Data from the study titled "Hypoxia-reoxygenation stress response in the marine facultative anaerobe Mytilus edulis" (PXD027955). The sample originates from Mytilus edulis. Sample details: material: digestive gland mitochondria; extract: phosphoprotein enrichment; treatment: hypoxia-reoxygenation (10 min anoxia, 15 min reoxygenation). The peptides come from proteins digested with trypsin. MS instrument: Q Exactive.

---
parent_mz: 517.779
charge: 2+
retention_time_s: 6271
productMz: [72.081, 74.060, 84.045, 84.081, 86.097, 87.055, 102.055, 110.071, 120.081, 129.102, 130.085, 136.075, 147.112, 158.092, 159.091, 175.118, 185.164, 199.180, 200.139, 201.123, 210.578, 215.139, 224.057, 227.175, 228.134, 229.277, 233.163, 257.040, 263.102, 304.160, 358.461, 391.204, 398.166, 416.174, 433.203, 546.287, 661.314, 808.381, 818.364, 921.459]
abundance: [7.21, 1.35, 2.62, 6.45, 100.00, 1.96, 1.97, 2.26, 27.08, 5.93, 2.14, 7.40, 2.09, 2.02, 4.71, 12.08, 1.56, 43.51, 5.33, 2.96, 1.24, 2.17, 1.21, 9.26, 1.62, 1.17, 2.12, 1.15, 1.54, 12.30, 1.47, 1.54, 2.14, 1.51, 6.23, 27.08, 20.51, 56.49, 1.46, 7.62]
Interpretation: LLFDIEER
Conf.: 99%
Modified residues: none
Elemental formula: C47H75N11O15
Backbone bonds with an ion: 7 of 7
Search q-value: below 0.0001
From protein: MYO1 (MEDL_47296, A0A8S3TTT4)
Residues: 445-452
Taxon: Mytilus edulis
Observed mass: 1033.543 Da
Order not shown by the fragments: none
Fragment ions: 84.045 = immonium E-H2O, 86.097 = immonium L/I, 102.055 = immonium E, 120.081 = immonium F, 158.092 = y(1)-NH3, 175.118 = y(1), 199.180 = a(2), 227.175 = b(2), 263.102 = internal FD, 304.160 = y(2), 416.174 = y(3)-NH3, 433.203 = y(3), 546.287 = y(4), 661.314 = y(5), 808.381 = y(6), 921.459 = y(7)